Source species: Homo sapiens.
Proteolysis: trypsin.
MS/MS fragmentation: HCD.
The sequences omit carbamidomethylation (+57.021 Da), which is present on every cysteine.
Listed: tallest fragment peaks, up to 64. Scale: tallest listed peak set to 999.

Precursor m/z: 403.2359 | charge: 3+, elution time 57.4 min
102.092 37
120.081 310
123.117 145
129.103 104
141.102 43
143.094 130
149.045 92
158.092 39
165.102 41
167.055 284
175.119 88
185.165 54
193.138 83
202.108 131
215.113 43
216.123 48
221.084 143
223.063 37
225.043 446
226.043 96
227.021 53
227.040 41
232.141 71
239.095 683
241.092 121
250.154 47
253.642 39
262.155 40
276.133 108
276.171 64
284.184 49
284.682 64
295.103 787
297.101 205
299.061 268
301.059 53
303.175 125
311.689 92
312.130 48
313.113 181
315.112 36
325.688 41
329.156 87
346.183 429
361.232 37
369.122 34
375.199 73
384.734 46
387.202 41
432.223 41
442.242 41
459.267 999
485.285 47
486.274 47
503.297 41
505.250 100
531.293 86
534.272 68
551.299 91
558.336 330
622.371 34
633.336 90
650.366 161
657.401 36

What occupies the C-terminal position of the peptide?
R, that is, arginine.

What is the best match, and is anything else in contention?
FKFQVVINGR
Confidence: confident
Not ruled out: none close

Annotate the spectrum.
y4 = 459.267, y3 = 346.183, y5 = 558.336, immonium F = 120.081, b5 = 650.366, b4 = 551.299, b5-NH3 = 633.336, y1 = 175.119, y3-NH3 = 329.156, y2 = 232.141, b4-NH3 = 534.272, b2 = 276.171, y2-NH3 = 215.113, KFQV internal = 503.297, y4-NH3 = 442.242, b5++ = 325.688, y1-NH3 = 158.092, y6 = 657.401, a5 = 622.371